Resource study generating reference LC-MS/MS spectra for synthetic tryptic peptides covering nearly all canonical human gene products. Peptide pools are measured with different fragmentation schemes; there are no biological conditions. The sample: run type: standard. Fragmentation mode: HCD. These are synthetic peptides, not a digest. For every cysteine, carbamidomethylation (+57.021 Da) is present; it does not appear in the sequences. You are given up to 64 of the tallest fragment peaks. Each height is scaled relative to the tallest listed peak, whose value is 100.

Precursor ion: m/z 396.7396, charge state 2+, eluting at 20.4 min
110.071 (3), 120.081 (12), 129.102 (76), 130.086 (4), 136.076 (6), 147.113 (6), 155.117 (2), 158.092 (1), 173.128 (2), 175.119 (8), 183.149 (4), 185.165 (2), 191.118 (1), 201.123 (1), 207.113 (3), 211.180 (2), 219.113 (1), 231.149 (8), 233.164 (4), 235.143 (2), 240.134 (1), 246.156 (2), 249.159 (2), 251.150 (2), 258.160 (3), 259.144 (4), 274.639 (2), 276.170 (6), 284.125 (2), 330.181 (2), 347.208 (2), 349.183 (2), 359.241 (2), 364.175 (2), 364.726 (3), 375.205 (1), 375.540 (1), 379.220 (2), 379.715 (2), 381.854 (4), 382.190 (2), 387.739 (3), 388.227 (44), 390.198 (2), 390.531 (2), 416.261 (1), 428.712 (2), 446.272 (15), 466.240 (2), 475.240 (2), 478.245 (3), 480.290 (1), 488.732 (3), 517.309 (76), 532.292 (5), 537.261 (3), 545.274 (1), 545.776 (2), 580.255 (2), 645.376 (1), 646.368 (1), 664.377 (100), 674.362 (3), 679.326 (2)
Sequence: KFASIAR
Confidence: 99%
Competing matches: -
PTMs: none | Formula: C36H61N11O9 | Calculated mass: 791.4654 Da | Mass error: -0.9 ppm | Cleavages seen: 6 of 6 | Order taken from the database: none
Interpreted peaks:
y_6: 664.377
y_5: 517.309
precursor-NH3 2+: 388.227
y_4: 446.272
imm F: 120.081
y_1: 175.119
b_2: 276.170
b_2-NH3: 259.144
b_2-H2O: 258.160
precursor-H2O 2+: 387.739
b_3: 347.208
y_3: 359.241
y_2: 246.156
int(SI-CO): 173.128
b_3-NH3: 330.181
y_6-H2O: 646.368
int(FA): 219.113
int(FA-CO): 191.118
y_1-NH3: 158.092
int(SI): 201.123